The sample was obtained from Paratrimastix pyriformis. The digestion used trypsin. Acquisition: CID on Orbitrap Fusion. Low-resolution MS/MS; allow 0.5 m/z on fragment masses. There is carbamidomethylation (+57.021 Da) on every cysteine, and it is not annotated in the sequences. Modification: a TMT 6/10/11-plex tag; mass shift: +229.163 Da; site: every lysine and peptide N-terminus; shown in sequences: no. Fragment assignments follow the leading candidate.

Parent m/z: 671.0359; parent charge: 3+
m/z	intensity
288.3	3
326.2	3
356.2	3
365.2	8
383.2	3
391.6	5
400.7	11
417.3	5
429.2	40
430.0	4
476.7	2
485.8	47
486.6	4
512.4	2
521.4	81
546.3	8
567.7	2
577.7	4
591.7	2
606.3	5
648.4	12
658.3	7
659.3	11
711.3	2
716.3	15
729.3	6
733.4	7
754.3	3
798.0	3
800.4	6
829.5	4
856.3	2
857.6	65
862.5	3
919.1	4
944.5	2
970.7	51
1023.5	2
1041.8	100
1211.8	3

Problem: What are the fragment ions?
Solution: y2 +LR = 288.3 | y3 +E = 417.3 | y4 +E = 546.3 | y5 +L = 659.3 | y6 +G = 716.3 | y7 +L = 829.5 | y8 +D = 944.5 | y9 +P = 1041.8 | y9++ = 521.4 | y10++ +L = 577.7 | y11 +G = 1211.8 | y11++ = 606.3 | b4 = 658.3 | b5 +A = 729.3 | b6 +A = 800.4 | b6++ = 400.7 | b7 +G = 857.6 | b7++ = 429.2 | b8 +L = 970.7 | b8++ = 485.8 | b10++ +PD = 591.7 | b11++ +L = 648.4 | b14++ +GLE = 798.0 | b15++ +E = 862.5 | b16++ +L = 919.1 | b5-H2O = 711.3

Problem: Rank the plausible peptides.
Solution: DALEAAGLPDLGLEELR (firm)

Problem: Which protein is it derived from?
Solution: Queuine tRNA-ribosyltransferase catalytic subunit 1 (PAPYR_5699, A0ABQ8UKM3), residues 401 to 417.

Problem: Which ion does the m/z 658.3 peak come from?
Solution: The signal at m/z 658.3 corresponds to b4, namely the first 4 residues (DALE), charge 1+.

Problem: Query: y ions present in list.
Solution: y2, y3, y4, y5, y6, y7, y8, y9, y10 and y11.

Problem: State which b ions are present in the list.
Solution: b4, b5, b6, b7, b8, b10, b11, b14, b15 and b16.